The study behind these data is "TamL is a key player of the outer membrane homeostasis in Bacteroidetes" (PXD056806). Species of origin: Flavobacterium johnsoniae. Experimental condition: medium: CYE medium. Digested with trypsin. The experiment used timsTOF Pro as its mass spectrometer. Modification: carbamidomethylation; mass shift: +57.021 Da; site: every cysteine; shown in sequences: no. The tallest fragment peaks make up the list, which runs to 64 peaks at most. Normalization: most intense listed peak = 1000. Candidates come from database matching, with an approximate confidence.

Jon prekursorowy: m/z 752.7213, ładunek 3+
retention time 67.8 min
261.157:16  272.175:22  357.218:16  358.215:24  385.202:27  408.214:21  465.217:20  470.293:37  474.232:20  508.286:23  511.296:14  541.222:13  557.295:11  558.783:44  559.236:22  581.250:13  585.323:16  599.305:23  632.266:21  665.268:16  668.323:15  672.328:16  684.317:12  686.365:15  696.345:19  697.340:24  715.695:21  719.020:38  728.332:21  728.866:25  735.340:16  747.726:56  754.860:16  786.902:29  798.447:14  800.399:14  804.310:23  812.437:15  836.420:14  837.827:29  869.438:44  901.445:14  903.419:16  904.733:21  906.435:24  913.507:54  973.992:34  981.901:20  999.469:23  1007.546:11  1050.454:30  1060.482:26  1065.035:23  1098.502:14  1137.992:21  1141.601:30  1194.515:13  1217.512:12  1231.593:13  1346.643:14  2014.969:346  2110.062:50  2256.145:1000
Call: LKDIDTNILDDSTKFEFNK
Estimated probability: 0.99
Mods: none; Monoisotopic mass: 2255.1321 Da; Precursor mass error: +4.4 ppm; Backbone bonds with an ion: 13 of 18; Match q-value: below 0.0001; Precursor neutral mass: 2255.142 Da; Residues the ladder does not order: L1-K2, L9-D10, D11-S12, F15-F17
Labelled peaks:
- 261.157: y2
- 357.218: b3
- 470.293: b4
- 585.323: b5
- 672.328: b12^2
- 686.365: b6
- 728.866: y12^2
- 786.902: b14^2
- 800.399: b7
- 812.437: y6
- 836.420: y14^2
- 913.507: b8
- 999.469: y17-17^2
- 1098.502: y9-17
- 1141.601: b10
- 2014.969: y17
- 2110.062: b18
- 2256.145: precursor